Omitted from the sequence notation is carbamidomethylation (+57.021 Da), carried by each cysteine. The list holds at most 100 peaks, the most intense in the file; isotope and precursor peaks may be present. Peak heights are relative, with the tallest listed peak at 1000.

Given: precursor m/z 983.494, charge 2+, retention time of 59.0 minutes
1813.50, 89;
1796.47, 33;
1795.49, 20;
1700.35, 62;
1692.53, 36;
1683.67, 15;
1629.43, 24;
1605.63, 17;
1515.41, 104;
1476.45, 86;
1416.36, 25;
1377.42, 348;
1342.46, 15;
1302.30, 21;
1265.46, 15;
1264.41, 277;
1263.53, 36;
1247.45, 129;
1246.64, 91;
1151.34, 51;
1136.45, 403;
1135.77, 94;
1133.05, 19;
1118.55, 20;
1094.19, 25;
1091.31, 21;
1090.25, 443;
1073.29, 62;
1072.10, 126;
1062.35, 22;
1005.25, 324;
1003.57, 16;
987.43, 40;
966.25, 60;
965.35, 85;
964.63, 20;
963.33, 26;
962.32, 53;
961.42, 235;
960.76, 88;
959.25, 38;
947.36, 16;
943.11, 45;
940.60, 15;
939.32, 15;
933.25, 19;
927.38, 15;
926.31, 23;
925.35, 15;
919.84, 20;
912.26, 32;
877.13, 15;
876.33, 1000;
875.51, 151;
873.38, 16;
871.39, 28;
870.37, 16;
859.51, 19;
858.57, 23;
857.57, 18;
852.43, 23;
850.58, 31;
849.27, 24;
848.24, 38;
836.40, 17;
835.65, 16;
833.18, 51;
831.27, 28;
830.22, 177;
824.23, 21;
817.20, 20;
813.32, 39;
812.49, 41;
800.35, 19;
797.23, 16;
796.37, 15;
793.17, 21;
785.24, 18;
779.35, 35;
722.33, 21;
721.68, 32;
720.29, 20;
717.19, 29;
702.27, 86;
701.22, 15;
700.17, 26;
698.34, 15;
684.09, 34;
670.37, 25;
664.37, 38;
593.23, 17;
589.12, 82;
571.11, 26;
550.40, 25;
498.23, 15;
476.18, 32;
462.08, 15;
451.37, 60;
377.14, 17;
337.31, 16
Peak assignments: 550.40 = y5; 571.11 = b5-H2O; 589.12 = b5; 664.37 = y6; 684.09 = b6-H2O; 702.27 = b6; 779.35 = y7; 830.22 = b7; 831.27 = b7 isotope; 876.33 = y8; 877.13 = y8 isotope; 943.11 = b8-H2O; 961.42 = b8; 962.32 = b8 isotope; 987.43 = y9-H2O; 1005.25 = y9; 1062.35 = a9; 1072.10 = b9-H2O; 1090.25 = b9; 1091.31 = b9 isotope; 1136.45 = y10; 1247.45 = y11-NH3; 1264.41 = y11; 1265.46 = y11 isotope; 1302.30 = b11; 1377.42 = y12; 1416.36 = b12; 1476.45 = y13; 1515.41 = b13; 1629.43 = b14; 1692.53 = y15; 1795.49 = b16-H2O; 1796.47 = b16-NH3; 1813.50 = b16
Assignment: ICSEVLQMEPDNVNALK[Label:13C(6)], probability 99%
PTMs: a heavy SILAC label on K17 | Formula: C76[13C]6H138N22O29S2 | Protein: DnaJ homolog subfamily C member 3 (Dnajc3, Q91YW3) | Location: 328-344 | Stretches of unproven order: I1-C2, S3-E4, A15-L16

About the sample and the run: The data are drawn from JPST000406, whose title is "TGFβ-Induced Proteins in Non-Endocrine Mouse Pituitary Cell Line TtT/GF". Sample origin: Mus musculus. Proteins were cut into peptides with trypsin. The mass spectrometer used for acquisition was LTQ Orbitrap. Fragment tolerance: 0.5 m/z.